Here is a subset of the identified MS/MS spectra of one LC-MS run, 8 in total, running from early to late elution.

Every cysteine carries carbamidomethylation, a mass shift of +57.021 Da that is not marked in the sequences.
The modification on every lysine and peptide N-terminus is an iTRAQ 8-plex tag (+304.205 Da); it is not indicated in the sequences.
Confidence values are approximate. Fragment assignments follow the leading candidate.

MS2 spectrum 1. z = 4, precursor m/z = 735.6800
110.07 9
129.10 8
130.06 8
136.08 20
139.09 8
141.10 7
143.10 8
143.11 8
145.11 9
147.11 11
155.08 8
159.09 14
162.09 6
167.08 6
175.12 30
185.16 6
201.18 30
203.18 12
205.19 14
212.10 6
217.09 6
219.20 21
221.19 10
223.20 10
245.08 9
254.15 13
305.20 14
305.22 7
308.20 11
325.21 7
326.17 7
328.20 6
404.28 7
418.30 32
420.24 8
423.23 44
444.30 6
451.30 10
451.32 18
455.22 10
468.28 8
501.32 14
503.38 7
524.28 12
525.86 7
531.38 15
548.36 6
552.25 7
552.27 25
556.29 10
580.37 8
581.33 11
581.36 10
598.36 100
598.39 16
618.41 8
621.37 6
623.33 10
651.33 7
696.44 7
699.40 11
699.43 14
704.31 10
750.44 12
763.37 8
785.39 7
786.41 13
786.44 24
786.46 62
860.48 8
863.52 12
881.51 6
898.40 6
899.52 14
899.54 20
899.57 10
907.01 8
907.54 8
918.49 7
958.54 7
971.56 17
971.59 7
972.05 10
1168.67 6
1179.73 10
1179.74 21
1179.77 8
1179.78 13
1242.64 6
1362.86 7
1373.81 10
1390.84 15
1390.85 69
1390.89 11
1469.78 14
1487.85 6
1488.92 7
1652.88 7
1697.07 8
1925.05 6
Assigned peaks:
m/z 175.12: y1+ +R
m/z 444.30: y4+ +VVA
m/z 501.32: y5+ +G
m/z 598.36: y6+ +P
m/z 699.43: y7+ +T
m/z 786.44: y8+ +S
m/z 899.54: y9+ +I
m/z 418.30: b1+ +L
m/z 531.38: b2+ +L
m/z 618.41: b3+ +S
m/z 525.86: b4++ +K
m/z 1179.77: b5+ +E
m/z 1390.85: b7+ +PN
m/z 971.56: b12++
m/z 328.20: y3-NH3+
m/z 581.33: y6-NH3+
m/z 881.51: y9-H2O+
m/z 1373.81: b7-NH3+
m/z 1925.05: b12-NH3+
m/z 503.38: a2+
m/z 1362.86: a7+
m/z 254.15: internal PGV
m/z 326.17: internal PID
m/z 423.23: internal PPID
m/z 455.22: internal PIDE
m/z 651.33: internal PPIDEV
Match: LLSKEPNPPIDEVISTPGVVAR
Confidence: very strong, 99%
Calculated monoisotopic mass: 2938.6953 Da; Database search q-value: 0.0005; Observed mass: 2938.691 Da

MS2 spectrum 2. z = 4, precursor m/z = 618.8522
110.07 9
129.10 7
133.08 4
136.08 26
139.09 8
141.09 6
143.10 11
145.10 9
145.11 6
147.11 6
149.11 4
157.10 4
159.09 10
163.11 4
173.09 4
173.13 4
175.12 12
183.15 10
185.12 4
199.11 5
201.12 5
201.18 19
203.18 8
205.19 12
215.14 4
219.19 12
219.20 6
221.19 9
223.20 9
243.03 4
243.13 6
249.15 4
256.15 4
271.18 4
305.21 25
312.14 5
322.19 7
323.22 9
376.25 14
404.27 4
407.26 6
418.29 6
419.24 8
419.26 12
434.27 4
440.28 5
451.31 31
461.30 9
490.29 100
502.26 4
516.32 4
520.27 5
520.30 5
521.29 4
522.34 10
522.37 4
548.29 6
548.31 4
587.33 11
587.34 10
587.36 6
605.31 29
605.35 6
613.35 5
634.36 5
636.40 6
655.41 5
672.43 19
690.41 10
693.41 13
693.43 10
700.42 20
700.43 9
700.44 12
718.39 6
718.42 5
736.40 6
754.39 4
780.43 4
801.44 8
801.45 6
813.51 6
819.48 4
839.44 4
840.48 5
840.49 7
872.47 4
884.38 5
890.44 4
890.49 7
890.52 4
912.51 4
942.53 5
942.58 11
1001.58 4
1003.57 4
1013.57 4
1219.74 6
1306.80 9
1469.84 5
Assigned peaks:
m/z 175.12: y1+ +R
m/z 419.24: y3+ +MI
m/z 1219.74: y8+
m/z 407.26: y8+++
m/z 1306.80: y9+ +S
m/z 1469.84: y10+ +Y
m/z 419.26: b1+ +N
m/z 548.29: b2+ +E
m/z 605.31: b3+ +G
m/z 718.39: b4+ +I
m/z 890.49: b6+ +TA
m/z 1003.57: b7+ +L
m/z 271.18: y2-NH3+
m/z 516.32: y6-H2O++
m/z 801.44: b5-H2O+
m/z 872.47: b6-H2O+
m/z 520.30: a2+
m/z 136.08: Imm-Y
m/z 305.21: tag ion
Match: NEGITALYSGLKPTMIR
Confidence: very strong, 99%
Calculated monoisotopic mass: 2471.4031 Da; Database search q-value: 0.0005; Observed mass: 2471.380 Da

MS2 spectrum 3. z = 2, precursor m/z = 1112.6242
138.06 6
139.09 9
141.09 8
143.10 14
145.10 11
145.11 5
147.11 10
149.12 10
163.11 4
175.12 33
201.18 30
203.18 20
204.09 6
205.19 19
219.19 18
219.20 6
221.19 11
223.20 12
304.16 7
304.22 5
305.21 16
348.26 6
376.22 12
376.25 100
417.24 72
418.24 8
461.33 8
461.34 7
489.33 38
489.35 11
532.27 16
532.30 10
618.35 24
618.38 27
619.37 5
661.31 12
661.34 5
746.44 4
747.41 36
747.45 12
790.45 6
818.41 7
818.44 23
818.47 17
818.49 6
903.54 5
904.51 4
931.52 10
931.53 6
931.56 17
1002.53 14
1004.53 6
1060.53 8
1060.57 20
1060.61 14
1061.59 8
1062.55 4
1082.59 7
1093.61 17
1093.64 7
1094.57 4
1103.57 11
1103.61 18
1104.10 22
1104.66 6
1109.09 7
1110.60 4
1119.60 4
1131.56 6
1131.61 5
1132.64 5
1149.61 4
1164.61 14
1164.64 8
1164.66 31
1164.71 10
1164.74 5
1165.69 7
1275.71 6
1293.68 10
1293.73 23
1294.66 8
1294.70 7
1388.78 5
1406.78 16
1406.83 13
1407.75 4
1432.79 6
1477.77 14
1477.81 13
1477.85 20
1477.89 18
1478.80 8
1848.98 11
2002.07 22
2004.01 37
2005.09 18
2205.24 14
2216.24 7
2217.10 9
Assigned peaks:
m/z 175.12: y1+ +R
m/z 304.16: y2+ +E
m/z 417.24: y3+ +L
m/z 532.27: y4+ +D
m/z 661.31: y5+ +E
m/z 1093.61: y6+ +K
m/z 1164.66: y7+ +A
m/z 1293.68: y8+ +E
m/z 1406.78: y9+ +L
m/z 1477.81: y10+ +A
m/z 1848.98: y13+ +LEE
m/z 376.25: b1+ +A
m/z 489.33: b2+ +L
m/z 618.38: b3+ +E
m/z 747.41: b4+ +E
m/z 818.47: b5+ +A
m/z 931.53: b6+ +L
m/z 1060.57: b7+ +E
m/z 1131.61: b8+ +A
m/z 904.51: b11++ +KED
m/z 1275.71: y8-H2O+
m/z 1388.78: y9-H2O+
m/z 348.26: a1+
m/z 461.34: a2+
m/z 903.54: a6+
m/z 1103.61: precursor-H2O++
m/z 1104.10: precursor-NH3++
m/z 305.21: tag ion
Match: ALEEALEAKEDLER
Confidence: very strong, 99%
Calculated monoisotopic mass: 2223.2208 Da; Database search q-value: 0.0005; Observed mass: 2223.234 Da

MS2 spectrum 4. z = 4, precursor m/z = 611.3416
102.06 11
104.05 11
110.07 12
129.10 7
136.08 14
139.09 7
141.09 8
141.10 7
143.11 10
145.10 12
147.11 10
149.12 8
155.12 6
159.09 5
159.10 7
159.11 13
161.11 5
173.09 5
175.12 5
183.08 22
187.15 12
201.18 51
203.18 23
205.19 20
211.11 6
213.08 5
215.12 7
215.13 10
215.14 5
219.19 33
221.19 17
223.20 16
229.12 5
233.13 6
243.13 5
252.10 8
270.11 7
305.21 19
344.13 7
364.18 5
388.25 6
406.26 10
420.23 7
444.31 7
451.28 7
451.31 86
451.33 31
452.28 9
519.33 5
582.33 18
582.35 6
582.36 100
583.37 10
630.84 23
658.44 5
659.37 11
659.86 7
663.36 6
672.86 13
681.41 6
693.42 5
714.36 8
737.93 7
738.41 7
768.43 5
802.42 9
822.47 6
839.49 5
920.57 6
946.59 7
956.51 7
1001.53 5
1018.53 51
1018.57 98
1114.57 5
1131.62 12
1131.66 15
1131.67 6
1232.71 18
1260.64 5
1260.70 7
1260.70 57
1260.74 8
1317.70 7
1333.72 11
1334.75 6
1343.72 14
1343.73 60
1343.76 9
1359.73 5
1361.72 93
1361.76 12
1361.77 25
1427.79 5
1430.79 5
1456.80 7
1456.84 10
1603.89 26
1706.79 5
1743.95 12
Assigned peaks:
m/z 451.31: y1+ +K
m/z 582.36: y2+ +M
m/z 681.41: y3+ +V
m/z 839.49: y5+ +AS
m/z 406.26: b1+ +T
m/z 452.28: b5++
m/z 1018.57: b6+ +D
m/z 1131.66: b7+ +I
m/z 1260.70: b8+ +E
m/z 1361.72: b9+ +T
m/z 737.93: b10++ +I
m/z 1603.89: b11+ +E
m/z 822.47: y5-NH3+
m/z 1001.53: b6-NH3+
m/z 1343.73: b9-H2O+
m/z 672.86: b9-NH3++
m/z 1456.80: b10-H2O+
m/z 1743.95: b13-H2O+
m/z 1232.71: a8+
m/z 344.13: internal PMD
m/z 102.06: Imm-E
m/z 104.05: Imm-M
Match: TIRPMDIETIEASVMK
Confidence: very strong, 99%
Calculated monoisotopic mass: 2441.3483 Da; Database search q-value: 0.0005; Observed mass: 2441.337 Da

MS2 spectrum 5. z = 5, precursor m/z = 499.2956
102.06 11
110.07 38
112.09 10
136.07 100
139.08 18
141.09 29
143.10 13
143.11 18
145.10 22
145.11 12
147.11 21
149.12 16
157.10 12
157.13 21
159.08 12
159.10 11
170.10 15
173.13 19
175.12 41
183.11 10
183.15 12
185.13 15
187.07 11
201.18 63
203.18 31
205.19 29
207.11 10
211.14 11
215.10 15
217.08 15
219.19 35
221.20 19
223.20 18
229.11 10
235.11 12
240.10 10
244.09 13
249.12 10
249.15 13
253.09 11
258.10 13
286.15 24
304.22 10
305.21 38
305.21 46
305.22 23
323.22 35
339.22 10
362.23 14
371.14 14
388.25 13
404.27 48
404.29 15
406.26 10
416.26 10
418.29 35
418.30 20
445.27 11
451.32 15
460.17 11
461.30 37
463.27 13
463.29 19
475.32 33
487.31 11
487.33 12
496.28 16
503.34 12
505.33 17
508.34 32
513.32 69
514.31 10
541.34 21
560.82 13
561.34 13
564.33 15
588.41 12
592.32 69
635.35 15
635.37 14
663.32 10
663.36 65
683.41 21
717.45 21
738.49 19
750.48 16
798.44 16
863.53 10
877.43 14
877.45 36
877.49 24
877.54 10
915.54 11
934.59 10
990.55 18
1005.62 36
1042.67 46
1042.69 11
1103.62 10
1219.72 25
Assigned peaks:
m/z 175.12: y1+ +R
m/z 416.26: y3+ +LQ
m/z 513.32: y4+ +P
m/z 1042.67: y6+ +PK
m/z 418.29: b1+ +L
m/z 505.33: b2+ +S
m/z 877.45: b5+ +EQD
m/z 990.55: b6+ +L
m/z 1103.62: b7+ +L
m/z 286.15: y2-NH3+
m/z 102.06: Imm-E
m/z 112.09: Imm-R-NH3
m/z 136.07: Imm-Y
Match: LSEQDLLAYLPKPLQR
Confidence: very strong, 99%
Calculated monoisotopic mass: 2491.4624 Da; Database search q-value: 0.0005; Observed mass: 2491.442 Da

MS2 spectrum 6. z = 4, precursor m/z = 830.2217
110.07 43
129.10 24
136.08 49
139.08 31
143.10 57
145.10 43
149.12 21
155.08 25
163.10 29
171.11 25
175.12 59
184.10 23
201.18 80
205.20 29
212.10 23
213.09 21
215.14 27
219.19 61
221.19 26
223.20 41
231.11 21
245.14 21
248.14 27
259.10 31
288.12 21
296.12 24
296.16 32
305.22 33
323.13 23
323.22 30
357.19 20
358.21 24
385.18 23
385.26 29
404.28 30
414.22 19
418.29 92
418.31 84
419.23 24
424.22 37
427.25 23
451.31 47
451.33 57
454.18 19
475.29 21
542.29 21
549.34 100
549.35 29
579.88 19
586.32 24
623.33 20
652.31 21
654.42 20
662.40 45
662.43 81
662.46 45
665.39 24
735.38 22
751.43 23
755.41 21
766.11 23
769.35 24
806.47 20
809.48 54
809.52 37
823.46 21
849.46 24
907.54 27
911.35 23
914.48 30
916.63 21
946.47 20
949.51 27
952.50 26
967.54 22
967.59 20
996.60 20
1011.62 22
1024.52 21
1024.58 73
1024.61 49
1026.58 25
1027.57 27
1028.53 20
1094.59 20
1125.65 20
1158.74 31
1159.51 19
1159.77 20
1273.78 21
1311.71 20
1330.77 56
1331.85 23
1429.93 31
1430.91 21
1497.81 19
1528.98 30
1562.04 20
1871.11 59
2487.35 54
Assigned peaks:
m/z 175.12: y1+ +R
m/z 385.26: y3+ +PI
m/z 916.63: y5+ +KV
m/z 1158.74: y7+ +EL
m/z 579.88: y7++
m/z 1273.78: y8+ +D
m/z 907.54: y14++
m/z 418.29: b1+ +I
m/z 549.34: b2+ +M
m/z 662.43: b3+ +L
m/z 809.48: b4+ +F
m/z 967.54: b6+ +TG
m/z 1024.58: b7+ +G
Match: IMLFTGGPPTQGPGMVVGDELKVPIR
Confidence: strong, 90%
Calculated monoisotopic mass: 3316.8501 Da; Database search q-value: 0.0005; Observed mass: 3316.858 Da

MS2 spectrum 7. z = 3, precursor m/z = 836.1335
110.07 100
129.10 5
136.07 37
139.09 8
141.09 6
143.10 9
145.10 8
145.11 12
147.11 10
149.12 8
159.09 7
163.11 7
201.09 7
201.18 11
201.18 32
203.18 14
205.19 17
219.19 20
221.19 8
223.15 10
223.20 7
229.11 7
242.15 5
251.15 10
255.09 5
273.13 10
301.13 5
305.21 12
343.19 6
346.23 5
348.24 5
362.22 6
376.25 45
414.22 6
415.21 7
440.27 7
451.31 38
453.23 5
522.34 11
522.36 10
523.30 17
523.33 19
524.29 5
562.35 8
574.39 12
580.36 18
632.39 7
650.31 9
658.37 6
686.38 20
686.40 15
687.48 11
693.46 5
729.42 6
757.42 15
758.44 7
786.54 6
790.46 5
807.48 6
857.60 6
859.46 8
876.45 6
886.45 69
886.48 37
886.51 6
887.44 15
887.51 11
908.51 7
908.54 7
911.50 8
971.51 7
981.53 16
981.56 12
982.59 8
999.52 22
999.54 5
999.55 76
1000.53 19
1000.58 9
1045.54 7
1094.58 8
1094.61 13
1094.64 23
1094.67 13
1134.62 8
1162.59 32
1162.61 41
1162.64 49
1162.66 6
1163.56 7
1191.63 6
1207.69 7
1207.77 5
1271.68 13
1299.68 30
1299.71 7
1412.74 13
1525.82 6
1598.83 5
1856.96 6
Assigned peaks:
m/z 451.31: y1+ +K
m/z 580.36: y2+ +E
m/z 693.46: y3+ +L
m/z 807.48: y4+ +N
m/z 981.56: y6+ +SS
m/z 1094.64: y7+ +I
m/z 376.25: b1+ +A
m/z 686.38: b3+ +FY
m/z 757.42: b4+ +A
m/z 886.45: b5+ +E
m/z 999.54: b6+ +L
m/z 1162.61: b7+ +Y
m/z 1299.68: b8+ +H
m/z 1412.74: b9+ +I
m/z 1525.82: b10+ +I
m/z 562.35: y2-H2O+
m/z 790.46: y4-NH3+
m/z 981.53: b6-H2O+
m/z 729.42: a4+
m/z 1134.62: a7+
m/z 1271.68: a8+
m/z 414.22: internal LYH
m/z 110.07: Imm-H
m/z 136.07: Imm-Y
m/z 305.21: tag ion
Match: AFYAELYHIISSNLEK
Confidence: very strong, 99%
Calculated monoisotopic mass: 2505.3729 Da; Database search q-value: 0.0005; Observed mass: 2505.379 Da

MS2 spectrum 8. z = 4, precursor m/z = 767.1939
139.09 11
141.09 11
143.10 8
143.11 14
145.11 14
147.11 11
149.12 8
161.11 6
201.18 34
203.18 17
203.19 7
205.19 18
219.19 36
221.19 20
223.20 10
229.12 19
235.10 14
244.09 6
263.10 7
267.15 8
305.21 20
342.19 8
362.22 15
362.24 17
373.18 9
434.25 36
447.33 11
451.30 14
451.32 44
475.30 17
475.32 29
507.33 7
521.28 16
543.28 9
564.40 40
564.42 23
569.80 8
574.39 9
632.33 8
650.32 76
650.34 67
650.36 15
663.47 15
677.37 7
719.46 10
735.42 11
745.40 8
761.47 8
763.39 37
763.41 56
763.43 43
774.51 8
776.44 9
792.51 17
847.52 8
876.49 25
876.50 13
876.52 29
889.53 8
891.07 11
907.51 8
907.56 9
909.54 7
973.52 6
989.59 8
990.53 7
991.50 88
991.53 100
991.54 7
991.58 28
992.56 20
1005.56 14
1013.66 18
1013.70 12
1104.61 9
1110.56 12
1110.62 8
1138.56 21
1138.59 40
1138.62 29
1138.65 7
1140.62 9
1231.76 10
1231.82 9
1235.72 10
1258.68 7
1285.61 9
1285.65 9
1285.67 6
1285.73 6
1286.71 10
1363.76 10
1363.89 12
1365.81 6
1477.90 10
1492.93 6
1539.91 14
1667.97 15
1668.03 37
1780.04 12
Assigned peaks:
m/z 451.32: y1+ +K
m/z 564.40: y2+ +L
m/z 663.47: y3+ +V
m/z 792.51: y4+ +E
m/z 1668.03: y10+
m/z 434.25: b1+ +E
m/z 521.28: b2+ +S
m/z 650.34: b3+ +E
m/z 763.41: b4+ +I
m/z 876.50: b5+ +I
m/z 991.53: b6+ +D
m/z 1138.59: b7+ +F
m/z 1285.67: b8+ +F
m/z 774.51: y4-H2O+
m/z 889.53: y5-H2O+
m/z 761.47: y8-H2O++
m/z 632.33: b3-H2O+
m/z 745.40: b4-H2O+
m/z 973.52: b6-H2O+
m/z 735.42: a4+
m/z 677.37: internal KDE
m/z 776.44: internal KDEV
Match: ESEIIDFFLGASLKDEVLK
Confidence: very strong, 99%
Calculated monoisotopic mass: 3064.7464 Da; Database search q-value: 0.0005; Observed mass: 3064.746 Da

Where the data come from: The material is from Felis catus. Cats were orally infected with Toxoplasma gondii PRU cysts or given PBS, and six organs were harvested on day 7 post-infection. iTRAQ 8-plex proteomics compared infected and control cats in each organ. Proteolysis: trypsin. MS used: TripleTOF 5600.